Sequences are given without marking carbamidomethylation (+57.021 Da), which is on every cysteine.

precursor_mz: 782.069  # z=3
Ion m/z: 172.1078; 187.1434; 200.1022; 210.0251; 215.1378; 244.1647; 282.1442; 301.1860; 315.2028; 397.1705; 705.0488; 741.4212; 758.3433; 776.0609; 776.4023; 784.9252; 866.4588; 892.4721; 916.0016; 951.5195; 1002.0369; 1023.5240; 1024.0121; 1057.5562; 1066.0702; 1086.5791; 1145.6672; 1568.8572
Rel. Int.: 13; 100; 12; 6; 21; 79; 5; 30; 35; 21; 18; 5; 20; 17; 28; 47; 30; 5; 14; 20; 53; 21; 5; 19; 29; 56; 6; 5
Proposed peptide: QAVDFTNPYYSNKLQFIAPK
How sure: probable
Modified residues: none | Formula: C110H162N26O31 | Calculated mass: 2343.1899 Da | Matched intensity: 44% | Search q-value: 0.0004 | Organism: Pseudomonas putida | Precursor neutral mass: 2343.185 Da | Order not shown by the fragments: Q1-A2, D4-F5, T6-N7, P8-Y10, S11-I17, P19-K20
Explained peaks:
mz,ion
172.1078,a_2
200.1022,b_2
244.1647,y_2
282.1442,b_3-NH3
315.2028,y_3
397.1705,b_4-NH3
758.3433,b_7-H2O
776.0609,parent-H2O^3
776.4023,parent-NH3^3
784.9252,y_13^2
892.4721,y_15^2
1023.5240,y_17^2
1145.6672,y_10
1568.8572,y_13

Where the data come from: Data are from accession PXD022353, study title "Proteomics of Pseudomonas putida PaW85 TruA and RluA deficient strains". The sample was sourced from Pseudomonas putida KT2440. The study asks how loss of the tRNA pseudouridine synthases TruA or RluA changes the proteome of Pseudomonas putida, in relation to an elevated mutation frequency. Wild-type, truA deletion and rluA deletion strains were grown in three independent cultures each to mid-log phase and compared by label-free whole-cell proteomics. Sample conditions: strain: PaW85 (KT2440 isogenic); material: whole cells; genotype: rluA deletion; medium: M9 glucose + casamino acids; time: mid-log phase. The protease used was trypsin. The spectra were recorded on LTQ Orbitrap XL.